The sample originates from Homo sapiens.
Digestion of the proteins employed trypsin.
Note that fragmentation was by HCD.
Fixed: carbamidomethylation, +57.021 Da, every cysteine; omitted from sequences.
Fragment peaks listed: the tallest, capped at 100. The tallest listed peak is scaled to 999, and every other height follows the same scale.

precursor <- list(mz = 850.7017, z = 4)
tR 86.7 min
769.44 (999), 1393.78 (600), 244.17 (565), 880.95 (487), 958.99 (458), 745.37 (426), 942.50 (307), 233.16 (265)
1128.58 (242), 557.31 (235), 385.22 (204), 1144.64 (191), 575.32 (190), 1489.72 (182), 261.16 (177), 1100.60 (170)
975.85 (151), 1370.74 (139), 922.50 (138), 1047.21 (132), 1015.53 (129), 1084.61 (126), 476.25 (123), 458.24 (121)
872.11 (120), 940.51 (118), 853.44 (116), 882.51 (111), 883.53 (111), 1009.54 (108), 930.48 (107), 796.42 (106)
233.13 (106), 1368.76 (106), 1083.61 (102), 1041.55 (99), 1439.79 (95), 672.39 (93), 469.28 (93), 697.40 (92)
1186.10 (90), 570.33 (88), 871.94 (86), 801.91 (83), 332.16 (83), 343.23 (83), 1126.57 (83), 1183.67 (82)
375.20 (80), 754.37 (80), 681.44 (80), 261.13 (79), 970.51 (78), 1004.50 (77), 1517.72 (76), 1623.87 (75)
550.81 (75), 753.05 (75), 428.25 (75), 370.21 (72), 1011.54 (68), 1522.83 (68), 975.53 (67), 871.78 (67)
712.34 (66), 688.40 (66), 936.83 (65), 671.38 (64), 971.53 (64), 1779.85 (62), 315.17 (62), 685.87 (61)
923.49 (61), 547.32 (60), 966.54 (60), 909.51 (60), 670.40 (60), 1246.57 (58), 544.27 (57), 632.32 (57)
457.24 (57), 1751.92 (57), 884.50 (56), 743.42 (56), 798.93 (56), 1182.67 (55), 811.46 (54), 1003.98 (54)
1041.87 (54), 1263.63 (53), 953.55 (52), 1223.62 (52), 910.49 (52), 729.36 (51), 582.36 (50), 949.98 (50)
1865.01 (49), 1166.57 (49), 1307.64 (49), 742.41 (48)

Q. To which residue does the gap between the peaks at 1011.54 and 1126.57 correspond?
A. They sit 115.03 apart, and that matches aspartate (D) (residue mass 115.03).

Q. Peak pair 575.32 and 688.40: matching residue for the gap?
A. The gap amounts to 113.08; the matching residue is leucine or isoleucine (L/I) at residue mass 113.08.

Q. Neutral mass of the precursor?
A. Evaluating 4 × (m/z − 1.00728) gives 3398.778 Da.

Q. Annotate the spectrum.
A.
244.17  y2
343.23  y3
681.44  y7
1011.54  y10
1126.57  y11
1263.63  y12
632.32  y12++
1489.72  y14
745.37  y14++
801.91  y15++
880.95  y17++
930.48  y18++
958.99  y19++
1015.53  y20++
1128.58  y22++
1186.10  y23++
871.78  y25+++
942.50  y27+++
975.53  y28+++
1047.21  y30+++
261.16  b2
375.20  b3
476.25  b4
575.32  b5
688.40  b6
1144.64  b10
1370.74  b12
685.87  b12++
742.41  b13++
871.94  y17-H2O++
949.98  y19-H2O++
458.24  b4-H2O
557.31  b5-H2O
670.40  b6-H2O
671.38  b6-NH3
884.50  b8-NH3
1522.83  b14-H2O
811.46  b15-H2O++
233.16  a2
547.32  a5
315.17  NTV internal
428.25  NTVI internal
457.24  VNKD internal
872.11  y25+++ isotope

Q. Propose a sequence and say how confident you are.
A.
* LFNTVIVNKDPELGVGTLPEHDSQDAGPIVPK | 0.99

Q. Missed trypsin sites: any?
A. Missed cleavage count: 1; located after K9.

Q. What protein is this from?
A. Autism susceptibility gene 2 protein (AUTS2, Q8WXX7), residues 239 to 270.